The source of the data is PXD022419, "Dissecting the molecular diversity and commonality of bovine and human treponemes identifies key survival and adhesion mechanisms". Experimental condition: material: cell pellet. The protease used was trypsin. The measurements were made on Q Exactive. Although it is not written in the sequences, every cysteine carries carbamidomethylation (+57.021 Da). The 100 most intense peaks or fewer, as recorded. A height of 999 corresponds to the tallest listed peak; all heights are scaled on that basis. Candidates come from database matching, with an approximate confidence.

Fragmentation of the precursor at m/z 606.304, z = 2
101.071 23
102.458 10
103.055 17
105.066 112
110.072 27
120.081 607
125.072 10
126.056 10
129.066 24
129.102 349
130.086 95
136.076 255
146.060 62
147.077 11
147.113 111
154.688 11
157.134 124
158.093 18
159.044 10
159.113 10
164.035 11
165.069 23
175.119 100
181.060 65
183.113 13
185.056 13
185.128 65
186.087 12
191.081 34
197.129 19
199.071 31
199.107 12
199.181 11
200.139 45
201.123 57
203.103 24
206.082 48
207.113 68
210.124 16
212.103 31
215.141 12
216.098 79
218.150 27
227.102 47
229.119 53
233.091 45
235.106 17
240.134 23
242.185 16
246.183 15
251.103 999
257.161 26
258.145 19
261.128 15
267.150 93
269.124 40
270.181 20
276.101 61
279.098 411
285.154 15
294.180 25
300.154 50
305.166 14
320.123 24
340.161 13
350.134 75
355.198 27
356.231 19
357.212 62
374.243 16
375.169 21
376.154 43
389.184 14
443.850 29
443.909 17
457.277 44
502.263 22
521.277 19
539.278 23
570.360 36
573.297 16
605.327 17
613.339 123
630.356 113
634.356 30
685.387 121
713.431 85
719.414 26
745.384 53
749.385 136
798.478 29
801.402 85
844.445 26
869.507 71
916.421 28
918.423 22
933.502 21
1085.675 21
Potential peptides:
- DYAIDIM(+15.99)QVK (99%)
Formula: C53H86N12O18S
Backbone bonds with an ion: 8 of 9
Fragment ions: 147.11 = y1 | 246.18 = y2 | 374.24 = y3 | 521.28 = y4 | 634.36 = y5 | 749.39 = y6 | 933.50 = y8 | 279.10 = b2 | 350.13 = b3 | 129.10 = y1-18 | 130.09 = y1-17 | 356.23 = y3-18 | 357.21 = y3-17 | 457.28 = y4-64 | 570.36 = y5-64 | 685.39 = y6-64 | 869.51 = y8-64 | 251.10 = a2 | 300.15 = internal AID | 375.17 = internal M(+15.99)QV | 376.15 = internal DIM(+15.99) | 389.18 = internal IM(+15.99)Q | 101.07 = imm Q | 136.08 = imm Y